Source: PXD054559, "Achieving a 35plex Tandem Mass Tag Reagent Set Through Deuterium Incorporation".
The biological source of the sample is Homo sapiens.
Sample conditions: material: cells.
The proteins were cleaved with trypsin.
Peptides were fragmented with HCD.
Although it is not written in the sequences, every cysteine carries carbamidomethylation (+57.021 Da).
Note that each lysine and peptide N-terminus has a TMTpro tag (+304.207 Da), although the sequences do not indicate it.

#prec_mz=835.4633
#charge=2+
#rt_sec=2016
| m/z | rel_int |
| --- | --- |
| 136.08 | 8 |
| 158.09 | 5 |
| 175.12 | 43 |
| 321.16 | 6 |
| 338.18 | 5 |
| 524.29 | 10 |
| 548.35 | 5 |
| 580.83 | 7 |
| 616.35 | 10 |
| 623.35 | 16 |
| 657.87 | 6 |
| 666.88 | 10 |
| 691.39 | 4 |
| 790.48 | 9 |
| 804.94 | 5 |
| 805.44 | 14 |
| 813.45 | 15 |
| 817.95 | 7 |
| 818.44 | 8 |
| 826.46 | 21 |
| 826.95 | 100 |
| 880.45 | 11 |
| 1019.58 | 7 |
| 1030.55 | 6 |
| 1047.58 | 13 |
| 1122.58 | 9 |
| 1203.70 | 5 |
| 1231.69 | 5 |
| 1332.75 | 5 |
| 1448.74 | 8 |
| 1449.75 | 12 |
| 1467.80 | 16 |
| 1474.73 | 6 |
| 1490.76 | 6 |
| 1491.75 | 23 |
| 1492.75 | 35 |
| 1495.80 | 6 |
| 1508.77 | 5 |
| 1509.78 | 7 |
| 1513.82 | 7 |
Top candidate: SRLEQEIATYR
Confidence: 0.99
Modifications: only the fixed ones; Calculated mass: 1668.9120 Da; Observed mass: 1668.912 Da; Order not shown by the fragments: S1-R2, L3-E4, Q5-E6
Annotation: 175.12 y(1)+ +R | 338.18 y(2)+ +Y | 623.35 y(5)+ +IAT | 880.45 y(7)+ +QE | 1122.58 y(9)+ +LE | 548.35 b(2)+ +SR | 790.48 b(4)+ +LE | 1047.58 b(6)+ +QE | 524.29 b(6)++ | 580.83 b(7)++ +I | 1231.69 b(8)+ +A | 616.35 b(8)++ | 1332.75 b(9)+ +T | 666.88 b(9)++ | 1495.80 b(10)+ +Y | 158.09 y(1)-NH3+ | 321.16 y(2)-NH3+ | 1030.55 b(6)-NH3+ | 657.87 b(9)-H2O++ | 1019.58 a(6)+ | 1203.70 a(8)+ | 1467.80 a(10)+ | 826.46 p-H2O++ | 826.95 p-NH3++ | 136.08 immonium Y